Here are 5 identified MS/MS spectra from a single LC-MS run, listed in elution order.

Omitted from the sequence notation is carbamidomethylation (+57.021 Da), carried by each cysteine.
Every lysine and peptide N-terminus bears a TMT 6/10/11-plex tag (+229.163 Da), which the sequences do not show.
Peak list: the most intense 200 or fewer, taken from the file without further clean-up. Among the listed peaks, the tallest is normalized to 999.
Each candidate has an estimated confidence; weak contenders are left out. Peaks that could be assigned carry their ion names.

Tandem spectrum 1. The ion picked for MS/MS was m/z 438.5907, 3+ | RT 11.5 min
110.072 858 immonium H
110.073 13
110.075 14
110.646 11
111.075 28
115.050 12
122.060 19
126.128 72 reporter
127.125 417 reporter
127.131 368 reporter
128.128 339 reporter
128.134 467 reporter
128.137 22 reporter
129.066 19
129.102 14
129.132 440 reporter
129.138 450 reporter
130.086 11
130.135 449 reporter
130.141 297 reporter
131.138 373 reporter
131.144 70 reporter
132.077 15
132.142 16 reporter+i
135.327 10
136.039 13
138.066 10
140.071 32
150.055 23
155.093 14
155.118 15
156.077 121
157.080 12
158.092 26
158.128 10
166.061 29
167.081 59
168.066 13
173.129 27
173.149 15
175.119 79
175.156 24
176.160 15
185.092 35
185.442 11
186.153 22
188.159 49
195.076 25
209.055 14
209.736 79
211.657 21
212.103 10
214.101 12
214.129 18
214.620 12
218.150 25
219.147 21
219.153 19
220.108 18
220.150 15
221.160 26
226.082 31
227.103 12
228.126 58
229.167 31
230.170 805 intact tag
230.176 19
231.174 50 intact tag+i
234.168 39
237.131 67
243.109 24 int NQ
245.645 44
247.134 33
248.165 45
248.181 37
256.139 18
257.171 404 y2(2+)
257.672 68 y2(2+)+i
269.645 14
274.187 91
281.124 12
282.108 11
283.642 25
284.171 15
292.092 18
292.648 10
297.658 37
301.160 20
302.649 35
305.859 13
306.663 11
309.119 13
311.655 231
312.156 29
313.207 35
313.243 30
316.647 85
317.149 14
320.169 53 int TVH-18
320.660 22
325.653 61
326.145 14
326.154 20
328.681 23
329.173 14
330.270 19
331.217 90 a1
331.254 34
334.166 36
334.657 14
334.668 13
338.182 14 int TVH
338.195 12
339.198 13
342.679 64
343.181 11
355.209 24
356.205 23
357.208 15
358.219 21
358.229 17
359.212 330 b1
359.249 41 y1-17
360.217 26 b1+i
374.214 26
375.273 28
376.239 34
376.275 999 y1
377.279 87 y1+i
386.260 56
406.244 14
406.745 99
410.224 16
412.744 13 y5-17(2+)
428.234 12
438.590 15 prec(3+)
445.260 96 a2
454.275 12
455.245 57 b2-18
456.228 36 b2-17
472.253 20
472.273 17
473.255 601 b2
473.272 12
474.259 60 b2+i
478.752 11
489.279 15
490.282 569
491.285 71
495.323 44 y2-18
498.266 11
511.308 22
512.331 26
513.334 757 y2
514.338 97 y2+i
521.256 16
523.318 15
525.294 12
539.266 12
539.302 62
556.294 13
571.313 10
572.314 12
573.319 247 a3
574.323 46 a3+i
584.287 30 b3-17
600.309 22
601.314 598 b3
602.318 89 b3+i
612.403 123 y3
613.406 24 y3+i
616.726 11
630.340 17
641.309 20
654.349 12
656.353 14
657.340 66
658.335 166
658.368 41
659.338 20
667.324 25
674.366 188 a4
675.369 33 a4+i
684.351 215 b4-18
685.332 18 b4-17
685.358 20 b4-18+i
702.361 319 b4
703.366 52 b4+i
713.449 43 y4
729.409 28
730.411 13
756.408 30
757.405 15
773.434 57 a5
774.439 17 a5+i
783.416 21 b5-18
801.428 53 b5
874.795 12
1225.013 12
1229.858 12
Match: ENQTVHK, 0.99

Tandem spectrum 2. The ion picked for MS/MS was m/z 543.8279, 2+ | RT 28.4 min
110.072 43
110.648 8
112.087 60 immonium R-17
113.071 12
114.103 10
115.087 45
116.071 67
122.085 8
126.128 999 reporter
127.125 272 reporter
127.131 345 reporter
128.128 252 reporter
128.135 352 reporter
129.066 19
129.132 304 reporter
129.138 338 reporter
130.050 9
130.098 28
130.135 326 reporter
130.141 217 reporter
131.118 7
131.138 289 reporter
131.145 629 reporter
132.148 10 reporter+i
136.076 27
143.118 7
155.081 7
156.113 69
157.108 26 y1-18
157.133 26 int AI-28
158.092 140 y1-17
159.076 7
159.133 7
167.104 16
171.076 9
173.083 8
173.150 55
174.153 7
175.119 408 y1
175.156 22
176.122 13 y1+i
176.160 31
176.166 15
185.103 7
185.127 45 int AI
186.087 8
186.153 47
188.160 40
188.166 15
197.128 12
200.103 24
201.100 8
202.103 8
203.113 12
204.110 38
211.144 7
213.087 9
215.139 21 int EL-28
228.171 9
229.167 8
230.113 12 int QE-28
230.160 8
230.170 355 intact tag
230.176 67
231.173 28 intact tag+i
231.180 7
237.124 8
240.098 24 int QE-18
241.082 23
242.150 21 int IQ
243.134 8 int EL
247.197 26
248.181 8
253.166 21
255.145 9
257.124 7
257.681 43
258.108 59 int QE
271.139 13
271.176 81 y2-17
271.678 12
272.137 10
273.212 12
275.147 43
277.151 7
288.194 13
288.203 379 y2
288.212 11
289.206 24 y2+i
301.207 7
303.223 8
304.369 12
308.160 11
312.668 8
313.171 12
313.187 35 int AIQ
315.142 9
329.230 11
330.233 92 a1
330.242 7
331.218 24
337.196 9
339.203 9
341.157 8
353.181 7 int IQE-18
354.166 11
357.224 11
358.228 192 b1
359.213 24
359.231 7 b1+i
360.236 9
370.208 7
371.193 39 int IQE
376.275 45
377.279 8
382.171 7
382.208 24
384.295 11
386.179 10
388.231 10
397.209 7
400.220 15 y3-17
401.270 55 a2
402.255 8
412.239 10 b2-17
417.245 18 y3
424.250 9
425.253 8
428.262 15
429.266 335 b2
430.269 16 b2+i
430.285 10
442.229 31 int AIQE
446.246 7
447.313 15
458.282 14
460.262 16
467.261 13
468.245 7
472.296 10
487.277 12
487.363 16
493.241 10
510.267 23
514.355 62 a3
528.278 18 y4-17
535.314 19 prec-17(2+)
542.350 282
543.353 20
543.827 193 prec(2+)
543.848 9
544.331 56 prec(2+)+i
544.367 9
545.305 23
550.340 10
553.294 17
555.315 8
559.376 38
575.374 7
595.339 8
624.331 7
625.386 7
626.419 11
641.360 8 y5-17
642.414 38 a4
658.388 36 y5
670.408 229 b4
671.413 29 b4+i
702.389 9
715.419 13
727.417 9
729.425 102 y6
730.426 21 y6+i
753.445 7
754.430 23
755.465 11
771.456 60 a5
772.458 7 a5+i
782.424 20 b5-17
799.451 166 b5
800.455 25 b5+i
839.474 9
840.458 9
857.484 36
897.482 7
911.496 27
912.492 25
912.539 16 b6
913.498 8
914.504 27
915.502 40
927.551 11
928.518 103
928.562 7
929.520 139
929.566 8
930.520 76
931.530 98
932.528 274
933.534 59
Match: QAIQELR, 0.85

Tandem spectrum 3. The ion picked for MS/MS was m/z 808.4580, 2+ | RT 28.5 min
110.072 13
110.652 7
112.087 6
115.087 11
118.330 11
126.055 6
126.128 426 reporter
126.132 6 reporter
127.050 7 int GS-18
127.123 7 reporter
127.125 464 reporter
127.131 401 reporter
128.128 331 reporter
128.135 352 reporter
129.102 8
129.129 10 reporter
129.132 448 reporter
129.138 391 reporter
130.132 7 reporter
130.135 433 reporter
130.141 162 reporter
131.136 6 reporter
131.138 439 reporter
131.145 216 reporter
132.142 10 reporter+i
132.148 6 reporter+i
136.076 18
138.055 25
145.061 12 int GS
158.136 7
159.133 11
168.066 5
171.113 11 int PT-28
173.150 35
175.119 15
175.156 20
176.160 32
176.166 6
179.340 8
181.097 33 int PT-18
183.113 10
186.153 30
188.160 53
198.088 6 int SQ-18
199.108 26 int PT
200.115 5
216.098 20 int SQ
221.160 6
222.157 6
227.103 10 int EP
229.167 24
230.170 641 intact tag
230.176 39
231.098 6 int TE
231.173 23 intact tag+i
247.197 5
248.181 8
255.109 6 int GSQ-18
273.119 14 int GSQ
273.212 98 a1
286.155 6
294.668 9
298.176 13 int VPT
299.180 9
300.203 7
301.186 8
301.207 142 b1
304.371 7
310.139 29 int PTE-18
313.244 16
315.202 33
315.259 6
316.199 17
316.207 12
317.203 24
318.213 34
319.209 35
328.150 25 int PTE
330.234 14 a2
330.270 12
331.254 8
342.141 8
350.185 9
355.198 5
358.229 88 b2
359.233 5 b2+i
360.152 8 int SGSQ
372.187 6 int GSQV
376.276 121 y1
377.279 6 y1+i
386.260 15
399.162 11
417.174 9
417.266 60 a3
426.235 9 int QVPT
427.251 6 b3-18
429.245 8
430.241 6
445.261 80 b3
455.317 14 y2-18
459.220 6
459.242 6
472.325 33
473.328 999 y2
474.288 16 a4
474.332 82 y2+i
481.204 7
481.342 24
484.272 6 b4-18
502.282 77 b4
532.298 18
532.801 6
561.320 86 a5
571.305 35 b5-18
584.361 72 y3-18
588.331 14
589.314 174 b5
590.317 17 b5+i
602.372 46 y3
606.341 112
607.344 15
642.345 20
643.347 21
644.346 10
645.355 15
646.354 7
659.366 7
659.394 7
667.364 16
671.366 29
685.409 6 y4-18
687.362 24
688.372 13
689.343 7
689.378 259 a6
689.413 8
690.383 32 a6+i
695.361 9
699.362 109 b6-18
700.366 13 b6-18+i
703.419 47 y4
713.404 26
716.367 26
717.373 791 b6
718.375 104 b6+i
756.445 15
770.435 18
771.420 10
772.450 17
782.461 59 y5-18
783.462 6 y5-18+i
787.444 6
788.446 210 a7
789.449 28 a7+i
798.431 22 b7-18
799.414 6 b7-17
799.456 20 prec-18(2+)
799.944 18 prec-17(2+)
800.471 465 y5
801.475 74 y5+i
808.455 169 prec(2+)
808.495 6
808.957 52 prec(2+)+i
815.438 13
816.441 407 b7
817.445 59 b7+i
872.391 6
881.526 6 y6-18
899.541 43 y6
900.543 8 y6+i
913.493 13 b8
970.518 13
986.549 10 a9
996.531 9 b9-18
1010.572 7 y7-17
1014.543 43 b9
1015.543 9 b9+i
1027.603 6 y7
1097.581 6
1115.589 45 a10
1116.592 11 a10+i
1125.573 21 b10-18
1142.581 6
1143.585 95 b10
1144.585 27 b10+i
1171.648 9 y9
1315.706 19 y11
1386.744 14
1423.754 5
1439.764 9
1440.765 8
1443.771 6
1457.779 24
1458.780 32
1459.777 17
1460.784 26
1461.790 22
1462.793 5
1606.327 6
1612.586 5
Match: AGSGSQVPTEPK, 0.99

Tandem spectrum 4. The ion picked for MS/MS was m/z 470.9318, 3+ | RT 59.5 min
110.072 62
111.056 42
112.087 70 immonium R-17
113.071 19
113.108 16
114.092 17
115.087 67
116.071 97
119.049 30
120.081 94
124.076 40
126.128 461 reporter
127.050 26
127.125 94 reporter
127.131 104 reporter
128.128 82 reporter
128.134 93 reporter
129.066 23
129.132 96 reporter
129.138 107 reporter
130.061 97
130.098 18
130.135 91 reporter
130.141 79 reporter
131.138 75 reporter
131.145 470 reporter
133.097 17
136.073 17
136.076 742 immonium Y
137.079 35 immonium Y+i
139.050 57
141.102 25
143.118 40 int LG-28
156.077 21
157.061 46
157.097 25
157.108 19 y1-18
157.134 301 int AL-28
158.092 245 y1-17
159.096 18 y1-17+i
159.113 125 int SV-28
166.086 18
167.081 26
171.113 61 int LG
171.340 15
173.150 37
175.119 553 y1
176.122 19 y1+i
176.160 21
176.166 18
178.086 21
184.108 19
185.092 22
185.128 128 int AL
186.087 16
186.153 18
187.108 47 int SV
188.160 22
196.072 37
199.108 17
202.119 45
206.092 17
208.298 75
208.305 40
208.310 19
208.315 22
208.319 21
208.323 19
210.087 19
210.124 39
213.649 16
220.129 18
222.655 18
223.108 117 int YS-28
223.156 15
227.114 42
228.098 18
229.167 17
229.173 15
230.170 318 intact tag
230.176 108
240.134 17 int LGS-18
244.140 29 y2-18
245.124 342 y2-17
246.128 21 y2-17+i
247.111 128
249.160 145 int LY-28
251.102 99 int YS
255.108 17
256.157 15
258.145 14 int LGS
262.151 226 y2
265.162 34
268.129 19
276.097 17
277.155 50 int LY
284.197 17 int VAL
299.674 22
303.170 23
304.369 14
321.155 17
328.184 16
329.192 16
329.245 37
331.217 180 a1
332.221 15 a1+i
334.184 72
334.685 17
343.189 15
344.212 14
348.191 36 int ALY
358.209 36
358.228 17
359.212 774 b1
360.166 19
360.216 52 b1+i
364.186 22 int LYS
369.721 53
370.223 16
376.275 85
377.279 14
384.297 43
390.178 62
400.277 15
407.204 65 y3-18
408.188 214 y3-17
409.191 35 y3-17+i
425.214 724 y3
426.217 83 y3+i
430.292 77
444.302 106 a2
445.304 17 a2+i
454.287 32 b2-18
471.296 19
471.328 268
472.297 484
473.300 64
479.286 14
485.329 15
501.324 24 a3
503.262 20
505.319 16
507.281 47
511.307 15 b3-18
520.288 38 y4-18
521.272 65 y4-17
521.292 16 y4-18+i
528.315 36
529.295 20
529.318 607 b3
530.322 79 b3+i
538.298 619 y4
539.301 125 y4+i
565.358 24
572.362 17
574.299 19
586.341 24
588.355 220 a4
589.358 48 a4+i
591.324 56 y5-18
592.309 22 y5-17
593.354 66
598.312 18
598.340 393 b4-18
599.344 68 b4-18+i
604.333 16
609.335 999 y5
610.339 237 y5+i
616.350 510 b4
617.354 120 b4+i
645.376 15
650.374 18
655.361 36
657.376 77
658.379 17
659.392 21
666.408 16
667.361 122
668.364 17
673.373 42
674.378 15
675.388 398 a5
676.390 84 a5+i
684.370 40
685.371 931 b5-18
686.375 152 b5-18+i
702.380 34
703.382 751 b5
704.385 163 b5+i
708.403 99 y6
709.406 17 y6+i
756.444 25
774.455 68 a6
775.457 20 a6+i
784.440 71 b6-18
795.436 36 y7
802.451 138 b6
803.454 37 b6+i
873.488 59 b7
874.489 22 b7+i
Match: ELGSSVALYSR, 0.99

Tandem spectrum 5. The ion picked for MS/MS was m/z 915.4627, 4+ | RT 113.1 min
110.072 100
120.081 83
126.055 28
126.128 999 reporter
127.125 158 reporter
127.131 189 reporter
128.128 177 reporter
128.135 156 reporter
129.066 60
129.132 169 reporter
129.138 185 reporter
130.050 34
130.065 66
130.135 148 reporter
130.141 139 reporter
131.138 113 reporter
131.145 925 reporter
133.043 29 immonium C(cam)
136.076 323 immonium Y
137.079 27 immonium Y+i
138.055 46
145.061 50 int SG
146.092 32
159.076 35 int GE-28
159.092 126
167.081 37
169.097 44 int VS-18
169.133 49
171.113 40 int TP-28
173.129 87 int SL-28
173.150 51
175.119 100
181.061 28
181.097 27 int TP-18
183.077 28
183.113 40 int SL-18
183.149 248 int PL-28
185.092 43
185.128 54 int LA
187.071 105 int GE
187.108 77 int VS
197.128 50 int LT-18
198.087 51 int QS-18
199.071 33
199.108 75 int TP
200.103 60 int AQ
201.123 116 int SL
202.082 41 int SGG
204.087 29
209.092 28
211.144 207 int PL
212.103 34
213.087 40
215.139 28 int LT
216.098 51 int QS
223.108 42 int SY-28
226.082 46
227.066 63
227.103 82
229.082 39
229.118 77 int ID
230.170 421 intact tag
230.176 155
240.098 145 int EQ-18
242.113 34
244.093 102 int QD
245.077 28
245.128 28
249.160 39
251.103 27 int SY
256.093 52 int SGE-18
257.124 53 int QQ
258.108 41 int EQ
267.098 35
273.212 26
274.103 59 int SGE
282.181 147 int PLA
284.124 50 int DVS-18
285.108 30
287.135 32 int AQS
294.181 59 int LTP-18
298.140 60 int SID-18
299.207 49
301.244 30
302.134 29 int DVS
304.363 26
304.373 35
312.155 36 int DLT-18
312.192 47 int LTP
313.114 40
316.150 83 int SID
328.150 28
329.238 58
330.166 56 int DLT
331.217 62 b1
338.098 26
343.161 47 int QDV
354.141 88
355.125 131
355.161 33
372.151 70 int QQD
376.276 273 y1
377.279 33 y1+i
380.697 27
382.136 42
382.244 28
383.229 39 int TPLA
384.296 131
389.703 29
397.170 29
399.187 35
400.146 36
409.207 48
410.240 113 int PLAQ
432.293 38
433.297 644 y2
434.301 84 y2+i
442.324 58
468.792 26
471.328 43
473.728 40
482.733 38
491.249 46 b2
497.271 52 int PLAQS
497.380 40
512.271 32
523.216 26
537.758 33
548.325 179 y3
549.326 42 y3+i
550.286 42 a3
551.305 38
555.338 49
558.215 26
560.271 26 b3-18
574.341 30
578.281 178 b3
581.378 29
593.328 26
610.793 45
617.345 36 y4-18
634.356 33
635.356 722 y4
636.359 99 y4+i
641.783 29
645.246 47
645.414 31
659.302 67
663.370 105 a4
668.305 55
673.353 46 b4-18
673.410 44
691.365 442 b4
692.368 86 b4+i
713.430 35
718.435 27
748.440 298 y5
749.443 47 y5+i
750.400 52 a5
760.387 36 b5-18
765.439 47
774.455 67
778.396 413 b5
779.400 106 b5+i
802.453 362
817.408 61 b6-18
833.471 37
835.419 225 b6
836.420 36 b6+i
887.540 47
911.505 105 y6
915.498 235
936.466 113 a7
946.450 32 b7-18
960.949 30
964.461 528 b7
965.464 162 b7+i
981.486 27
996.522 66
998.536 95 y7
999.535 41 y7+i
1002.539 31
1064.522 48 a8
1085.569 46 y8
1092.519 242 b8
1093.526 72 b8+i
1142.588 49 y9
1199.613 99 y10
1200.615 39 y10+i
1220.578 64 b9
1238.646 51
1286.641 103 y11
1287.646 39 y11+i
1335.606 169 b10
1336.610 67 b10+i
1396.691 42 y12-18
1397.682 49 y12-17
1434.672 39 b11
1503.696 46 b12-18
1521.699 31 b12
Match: TCSLSGEQQDVSIDLTPLAQSGGSSYISDGK, 0.99

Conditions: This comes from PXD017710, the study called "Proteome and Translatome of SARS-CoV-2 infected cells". Sample origin: Homo sapiens. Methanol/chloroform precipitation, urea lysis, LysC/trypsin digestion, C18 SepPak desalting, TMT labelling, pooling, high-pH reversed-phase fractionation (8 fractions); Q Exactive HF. Conditions of this sample: run type: fraction series; material: cells; fraction: 3. Cleaved with trypsin. Instrument: Q Exactive HF, HCD.